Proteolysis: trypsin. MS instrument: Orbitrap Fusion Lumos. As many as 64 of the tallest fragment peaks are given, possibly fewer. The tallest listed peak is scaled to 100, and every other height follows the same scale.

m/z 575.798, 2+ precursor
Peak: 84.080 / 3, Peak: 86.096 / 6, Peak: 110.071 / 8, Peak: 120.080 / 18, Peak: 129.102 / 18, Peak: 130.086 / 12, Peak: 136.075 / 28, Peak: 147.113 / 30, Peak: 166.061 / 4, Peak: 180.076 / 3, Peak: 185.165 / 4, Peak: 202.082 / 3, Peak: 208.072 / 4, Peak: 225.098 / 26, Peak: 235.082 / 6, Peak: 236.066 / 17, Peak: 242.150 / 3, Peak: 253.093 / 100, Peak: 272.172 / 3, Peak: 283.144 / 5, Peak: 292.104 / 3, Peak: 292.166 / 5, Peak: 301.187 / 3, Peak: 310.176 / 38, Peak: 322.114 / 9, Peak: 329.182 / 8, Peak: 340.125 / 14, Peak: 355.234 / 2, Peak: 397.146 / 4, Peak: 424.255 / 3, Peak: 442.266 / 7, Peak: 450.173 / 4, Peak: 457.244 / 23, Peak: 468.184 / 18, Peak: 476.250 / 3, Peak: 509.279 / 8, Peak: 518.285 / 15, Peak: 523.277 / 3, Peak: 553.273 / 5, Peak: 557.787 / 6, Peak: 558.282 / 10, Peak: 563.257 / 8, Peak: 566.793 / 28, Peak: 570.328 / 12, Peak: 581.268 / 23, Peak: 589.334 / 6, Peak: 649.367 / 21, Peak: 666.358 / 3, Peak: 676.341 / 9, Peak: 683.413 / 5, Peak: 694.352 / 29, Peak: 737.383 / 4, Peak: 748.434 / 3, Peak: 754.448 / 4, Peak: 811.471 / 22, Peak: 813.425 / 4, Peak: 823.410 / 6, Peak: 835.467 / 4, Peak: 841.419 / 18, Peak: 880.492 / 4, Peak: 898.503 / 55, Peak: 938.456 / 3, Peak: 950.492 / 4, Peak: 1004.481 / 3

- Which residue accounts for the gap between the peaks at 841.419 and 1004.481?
  The match is tyrosine (Y): gap 163.062, residue mass 163.063.

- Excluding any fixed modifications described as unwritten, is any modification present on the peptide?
  Negative.

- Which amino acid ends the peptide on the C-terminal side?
  Lysine, i.e. K.

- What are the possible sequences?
  DHSGAILFYK
Estimated confidence: near certain, 99%

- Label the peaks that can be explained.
  84.08 is immonium K-NH3, 86.10 is immonium L/I, 110.07 is immonium H, 120.08 is immonium F, 129.10 is y1-H2O, 130.09 is y1-NH3, 136.08 is immonium Y, 147.11 is y1, 225.10 is a2, 235.08 is b2-H2O, 242.15 is int. GAI, 253.09 is b2, 292.17 is y2-H2O, 310.18 is y2, 322.11 is b3-H2O, 329.18 is int. SGAI, 340.13 is b3, 355.23 is int. GAIL, 397.15 is b4, 450.17 is b5-H2O, 457.24 is y3, 468.18 is b5, 509.28 is y9-H2O^2+, 518.29 is y9^2+, 553.27 is a6, 563.26 is b6-H2O, 566.79 is parent-H2O^2+, 570.33 is y4, 581.27 is b6, 666.36 is a7, 676.34 is b7-H2O, 683.41 is y5, 694.35 is b7, 754.45 is y6, 811.47 is y7, 813.43 is a8, 823.41 is b8-H2O, 841.42 is b8, 880.49 is y8-H2O, 898.50 is y8, 1004.48 is b9